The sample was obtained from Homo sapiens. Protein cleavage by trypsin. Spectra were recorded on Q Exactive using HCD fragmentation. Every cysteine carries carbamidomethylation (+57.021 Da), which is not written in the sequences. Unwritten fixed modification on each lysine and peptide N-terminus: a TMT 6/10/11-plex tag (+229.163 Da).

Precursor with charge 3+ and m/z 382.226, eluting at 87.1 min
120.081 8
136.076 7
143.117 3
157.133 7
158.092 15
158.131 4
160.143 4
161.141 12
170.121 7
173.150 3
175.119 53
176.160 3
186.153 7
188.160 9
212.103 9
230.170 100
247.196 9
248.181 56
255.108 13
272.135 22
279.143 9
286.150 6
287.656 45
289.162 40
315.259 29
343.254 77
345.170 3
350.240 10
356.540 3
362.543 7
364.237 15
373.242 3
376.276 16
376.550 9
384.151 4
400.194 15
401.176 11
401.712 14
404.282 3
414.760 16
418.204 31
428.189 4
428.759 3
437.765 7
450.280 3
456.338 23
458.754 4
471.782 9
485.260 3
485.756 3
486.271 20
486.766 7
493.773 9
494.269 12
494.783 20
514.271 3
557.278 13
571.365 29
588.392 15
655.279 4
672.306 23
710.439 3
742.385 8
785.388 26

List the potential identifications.
1. ILDRENR - 99%

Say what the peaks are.
158.092,y1-NH3
175.119,y1
230.170,intact tag
272.135,y2-NH3
279.143,y4-NH3 2+
286.150,int. RE
287.656,y4 2+
289.162,y2
315.259,a1
343.254,b1
345.170,y5 2+
364.237,b4 2+
376.550,parent-NH3 3+
400.194,y3-H2O
401.176,y3-NH3
401.712,y6 2+
418.204,y3
428.759,b5 2+
456.338,b2
557.278,y4-NH3
571.365,b3
672.306,y5-NH3
710.439,b4-NH3
785.388,y6-NH3

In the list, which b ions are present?
b1, b2, b3, b4 and b5.

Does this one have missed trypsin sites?
1 left uncut: after R4.

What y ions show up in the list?
y1, y2, y3, y4, y5 and y6.

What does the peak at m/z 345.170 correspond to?
That peak, m/z 345.170, is y5 2+: the last 5 residues (DRENR), charge 2+.